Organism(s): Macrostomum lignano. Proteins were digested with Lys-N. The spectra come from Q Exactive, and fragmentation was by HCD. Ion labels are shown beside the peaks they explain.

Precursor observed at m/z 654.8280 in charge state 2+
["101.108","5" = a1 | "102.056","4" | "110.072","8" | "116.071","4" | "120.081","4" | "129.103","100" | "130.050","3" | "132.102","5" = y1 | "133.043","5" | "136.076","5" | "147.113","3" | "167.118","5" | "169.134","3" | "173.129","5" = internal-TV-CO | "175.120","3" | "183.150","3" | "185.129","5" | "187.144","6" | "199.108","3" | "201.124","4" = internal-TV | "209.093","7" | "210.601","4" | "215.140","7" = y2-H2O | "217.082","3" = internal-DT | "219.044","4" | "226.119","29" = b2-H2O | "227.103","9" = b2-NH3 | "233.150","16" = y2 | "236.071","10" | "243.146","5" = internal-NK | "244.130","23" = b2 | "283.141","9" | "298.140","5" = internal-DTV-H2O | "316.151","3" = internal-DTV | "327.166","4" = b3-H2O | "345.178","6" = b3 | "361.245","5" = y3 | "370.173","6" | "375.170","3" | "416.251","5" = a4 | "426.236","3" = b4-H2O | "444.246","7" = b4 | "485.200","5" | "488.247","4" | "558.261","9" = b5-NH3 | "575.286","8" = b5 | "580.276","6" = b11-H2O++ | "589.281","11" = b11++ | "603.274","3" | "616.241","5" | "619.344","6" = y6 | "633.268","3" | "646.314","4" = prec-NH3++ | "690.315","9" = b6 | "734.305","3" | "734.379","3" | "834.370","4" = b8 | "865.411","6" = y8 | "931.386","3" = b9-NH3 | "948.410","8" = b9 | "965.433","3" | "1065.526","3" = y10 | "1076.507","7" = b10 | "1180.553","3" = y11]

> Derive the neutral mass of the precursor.
Take the m/z, subtract 1.00728, multiply what remains by 2, and you get 1307.641 Da.

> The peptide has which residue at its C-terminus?
Residue: leucine or isoleucine (L/I).

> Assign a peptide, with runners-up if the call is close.
KDTVMDSGNKTI
Estimated confidence: 0.99

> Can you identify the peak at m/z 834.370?
Ion b8 is the peak at m/z 834.370: the first 8 residues (KDTVMDSG), charge 1+.